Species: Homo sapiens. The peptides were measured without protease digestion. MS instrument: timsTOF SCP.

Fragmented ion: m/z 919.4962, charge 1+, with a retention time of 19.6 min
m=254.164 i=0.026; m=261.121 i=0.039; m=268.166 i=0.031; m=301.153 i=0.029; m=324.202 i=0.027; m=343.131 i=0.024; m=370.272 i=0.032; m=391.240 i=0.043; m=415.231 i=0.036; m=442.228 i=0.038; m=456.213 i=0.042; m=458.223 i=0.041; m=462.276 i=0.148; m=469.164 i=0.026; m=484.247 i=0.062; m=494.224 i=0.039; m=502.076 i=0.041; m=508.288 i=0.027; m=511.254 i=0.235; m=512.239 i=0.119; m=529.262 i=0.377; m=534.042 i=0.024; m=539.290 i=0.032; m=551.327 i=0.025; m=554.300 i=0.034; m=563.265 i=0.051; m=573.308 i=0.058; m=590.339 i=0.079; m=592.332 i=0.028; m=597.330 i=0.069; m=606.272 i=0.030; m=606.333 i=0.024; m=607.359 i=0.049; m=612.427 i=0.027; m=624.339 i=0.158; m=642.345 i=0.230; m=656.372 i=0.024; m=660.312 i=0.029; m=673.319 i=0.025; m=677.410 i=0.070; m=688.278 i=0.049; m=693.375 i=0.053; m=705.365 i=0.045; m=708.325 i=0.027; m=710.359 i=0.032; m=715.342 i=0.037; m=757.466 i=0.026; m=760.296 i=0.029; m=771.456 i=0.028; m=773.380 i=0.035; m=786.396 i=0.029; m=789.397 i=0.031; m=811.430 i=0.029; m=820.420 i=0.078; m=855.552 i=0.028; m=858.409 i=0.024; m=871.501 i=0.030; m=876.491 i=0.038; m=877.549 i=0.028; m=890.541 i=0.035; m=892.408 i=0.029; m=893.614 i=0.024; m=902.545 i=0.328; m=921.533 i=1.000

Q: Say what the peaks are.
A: y3 = 391.240, y4 = 462.276, y5 = 590.339, y6 = 705.365, b4 = 458.223, b5 = 529.262, b6 = 642.345, b7 = 773.380, y5-NH3 = 573.308, b5-H2O = 511.254, b5-NH3 = 512.239, b6-H2O = 624.339

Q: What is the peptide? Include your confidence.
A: TLDQAIMK (0.99)

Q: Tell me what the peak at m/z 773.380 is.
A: m/z 773.380: b7, the first 7 residues (TLDQAIM), charge 1+.